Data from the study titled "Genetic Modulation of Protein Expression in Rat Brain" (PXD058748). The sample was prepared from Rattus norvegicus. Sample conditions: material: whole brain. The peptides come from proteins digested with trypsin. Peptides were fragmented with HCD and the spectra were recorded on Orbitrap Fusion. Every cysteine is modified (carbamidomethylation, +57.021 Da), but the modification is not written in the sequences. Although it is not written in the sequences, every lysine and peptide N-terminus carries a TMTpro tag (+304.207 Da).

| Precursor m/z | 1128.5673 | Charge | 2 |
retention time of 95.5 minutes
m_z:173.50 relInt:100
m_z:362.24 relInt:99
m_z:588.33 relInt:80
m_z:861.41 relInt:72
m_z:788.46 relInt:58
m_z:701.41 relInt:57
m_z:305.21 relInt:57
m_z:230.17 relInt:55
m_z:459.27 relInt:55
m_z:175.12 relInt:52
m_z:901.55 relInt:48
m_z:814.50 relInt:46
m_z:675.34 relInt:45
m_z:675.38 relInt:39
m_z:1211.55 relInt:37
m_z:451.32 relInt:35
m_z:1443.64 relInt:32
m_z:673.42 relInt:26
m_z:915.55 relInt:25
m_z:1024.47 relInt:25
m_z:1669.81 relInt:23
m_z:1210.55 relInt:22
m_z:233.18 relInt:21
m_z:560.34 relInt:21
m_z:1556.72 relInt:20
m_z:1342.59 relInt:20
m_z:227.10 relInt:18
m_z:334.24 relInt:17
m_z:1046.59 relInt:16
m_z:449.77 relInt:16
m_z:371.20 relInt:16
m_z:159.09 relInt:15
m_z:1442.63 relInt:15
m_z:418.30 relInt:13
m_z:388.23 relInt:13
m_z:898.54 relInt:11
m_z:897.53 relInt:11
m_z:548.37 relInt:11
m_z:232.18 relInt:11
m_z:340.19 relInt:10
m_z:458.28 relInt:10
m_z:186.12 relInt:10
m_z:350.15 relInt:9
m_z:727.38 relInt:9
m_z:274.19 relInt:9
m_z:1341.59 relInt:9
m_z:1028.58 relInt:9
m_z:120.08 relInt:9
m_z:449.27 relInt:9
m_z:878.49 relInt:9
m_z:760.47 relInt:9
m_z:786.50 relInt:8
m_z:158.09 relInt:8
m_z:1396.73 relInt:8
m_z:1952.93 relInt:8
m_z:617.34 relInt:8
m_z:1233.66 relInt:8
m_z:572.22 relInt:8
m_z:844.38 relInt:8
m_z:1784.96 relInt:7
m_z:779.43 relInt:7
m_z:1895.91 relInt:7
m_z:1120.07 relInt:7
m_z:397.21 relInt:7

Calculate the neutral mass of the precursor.
Neutral mass: 2255.120 Da; formula: (m/z − 1.00728) × 2.

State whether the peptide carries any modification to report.
Yes. On the peptide: oxidation on W8.

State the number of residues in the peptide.
The peptide has 17 residues.

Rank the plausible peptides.
GPELLTMW(ox)FGESEANVR (high, 98%)

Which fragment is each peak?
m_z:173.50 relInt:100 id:n/a
m_z:362.24 relInt:99 id:b_1
m_z:588.33 relInt:80 id:b_3
m_z:861.41 relInt:72 id:y_8
m_z:788.46 relInt:58 id:n/a
m_z:701.41 relInt:57 id:b_4
m_z:305.21 relInt:57 id:whole tag
m_z:230.17 relInt:55 id:n/a
m_z:459.27 relInt:55 id:y_4
m_z:175.12 relInt:52 id:y_1
m_z:901.55 relInt:48 id:n/a
m_z:814.50 relInt:46 id:b_5
m_z:675.34 relInt:45 id:y_6
m_z:675.38 relInt:39 id:n/a
m_z:1211.55 relInt:37 id:n/a
m_z:451.32 relInt:35 id:n/a
m_z:1443.64 relInt:32 id:n/a
m_z:673.42 relInt:26 id:a_4
m_z:915.55 relInt:25 id:b_6
m_z:1024.47 relInt:25 id:n/a
m_z:1669.81 relInt:23 id:n/a
m_z:1210.55 relInt:22 id:y_10
m_z:233.18 relInt:21 id:n/a
m_z:560.34 relInt:21 id:a_3
m_z:1556.72 relInt:20 id:n/a
m_z:1342.59 relInt:20 id:n/a
m_z:227.10 relInt:18 id:int(PE)
m_z:334.24 relInt:17 id:a_1
m_z:1046.59 relInt:16 id:b_7
m_z:449.77 relInt:16 id:n/a
m_z:371.20 relInt:16 id:y_3-NH3
m_z:159.09 relInt:15 id:imm(W)
m_z:1442.63 relInt:15 id:y_12
m_z:418.30 relInt:13 id:n/a
m_z:388.23 relInt:13 id:y_3
m_z:898.54 relInt:11 id:b_6-H2O isotope
m_z:897.53 relInt:11 id:b_6-H2O
m_z:548.37 relInt:11 id:n/a
m_z:232.18 relInt:11 id:n/a
m_z:340.19 relInt:10 id:int(PEL)
m_z:458.28 relInt:10 id:n/a
m_z:186.12 relInt:10 id:n/a
m_z:350.15 relInt:9 id:int(W(ox)F)
m_z:727.38 relInt:9 id:n/a
m_z:274.19 relInt:9 id:y_2
m_z:1341.59 relInt:9 id:y_11
m_z:1028.58 relInt:9 id:b_7-H2O
m_z:120.08 relInt:9 id:imm(F)
m_z:449.27 relInt:9 id:n/a
m_z:878.49 relInt:9 id:n/a
m_z:760.47 relInt:9 id:n/a
m_z:786.50 relInt:8 id:a_5
m_z:158.09 relInt:8 id:y_1-NH3
m_z:1396.73 relInt:8 id:n/a
m_z:1952.93 relInt:8 id:n/a
m_z:617.34 relInt:8 id:n/a
m_z:1233.66 relInt:8 id:n/a
m_z:572.22 relInt:8 id:n/a
m_z:844.38 relInt:8 id:y_8-NH3
m_z:1784.96 relInt:7 id:n/a
m_z:779.43 relInt:7 id:n/a
m_z:1895.91 relInt:7 id:n/a
m_z:1120.07 relInt:7 id:n/a
m_z:397.21 relInt:7 id:n/a